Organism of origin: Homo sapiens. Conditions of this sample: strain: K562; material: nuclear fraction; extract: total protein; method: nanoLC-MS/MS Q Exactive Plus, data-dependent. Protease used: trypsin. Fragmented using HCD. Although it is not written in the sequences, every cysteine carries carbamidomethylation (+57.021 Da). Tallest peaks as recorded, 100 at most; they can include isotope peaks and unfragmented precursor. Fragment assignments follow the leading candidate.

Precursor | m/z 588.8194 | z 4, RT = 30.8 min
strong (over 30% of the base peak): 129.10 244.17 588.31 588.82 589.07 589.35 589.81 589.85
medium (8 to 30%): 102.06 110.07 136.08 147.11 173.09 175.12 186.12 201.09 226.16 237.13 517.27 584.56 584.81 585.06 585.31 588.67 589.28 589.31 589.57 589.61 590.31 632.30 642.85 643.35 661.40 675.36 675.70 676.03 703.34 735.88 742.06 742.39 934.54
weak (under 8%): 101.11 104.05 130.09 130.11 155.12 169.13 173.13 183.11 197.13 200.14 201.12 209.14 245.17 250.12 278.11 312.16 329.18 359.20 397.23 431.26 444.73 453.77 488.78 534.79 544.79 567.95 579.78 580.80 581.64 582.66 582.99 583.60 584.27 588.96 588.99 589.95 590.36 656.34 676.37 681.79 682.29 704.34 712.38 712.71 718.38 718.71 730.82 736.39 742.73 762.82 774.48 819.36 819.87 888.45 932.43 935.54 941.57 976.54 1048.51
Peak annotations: 101.11 -> a1; 102.06 -> imm(E); 175.12 -> y1; 183.11 -> b2-NH3; 200.14 -> b2; 312.16 -> b3-NH3; 329.18 -> b3; 359.20 -> y3; 444.73 -> y9^2+; 517.27 -> y5; 534.79 -> b11^2+; 544.79 -> y11^2+; 581.64 -> y18^3+; 584.56 -> precursor-NH3^4+; 584.81 -> precursor-NH3^4+ 13C; 585.06 -> precursor-NH3^4+ 13C2; 585.31 -> precursor-NH3^4+ 13C3; 588.82 -> precursor^4+; 589.07 -> precursor^4+ 13C; 632.30 -> y6; 642.85 -> y13^2+; 643.35 -> y13^2+ 13C; 675.36 -> y21^3+; 675.70 -> y21^3+ 13C; 676.03 -> y21^3+ 13C2; 676.37 -> y21^3+ 13C3; 703.34 -> y7; 704.34 -> y7 13C; 718.38 -> y22^3+; 718.71 -> y22^3+ 13C; 735.88 -> y15^2+; 736.39 -> y15^2+ 13C; 742.06 -> y23^3+; 742.39 -> y23^3+ 13C; 742.73 -> y23^3+ 13C2; 888.45 -> y9
Ranking:
#1 KAEPLASGKGEPVSLGKADSAPSR	99%
Theoretical neutral mass: 2351.2445 Da | Explained intensity: 36% | Cleavages seen: 13 of 23 | Protein: G protein-regulated inducer of neurite outgrowth 1 (GPRIN1, Q7Z2K8) | Position in protein: 677-700 | Species: Homo sapiens | Measured neutral mass: 2351.248 Da | Order taken from the database: P4-A6, S7-K9, G10-E11, P12-V13, S14-L15, G16-K17, S20-A21, P22-S23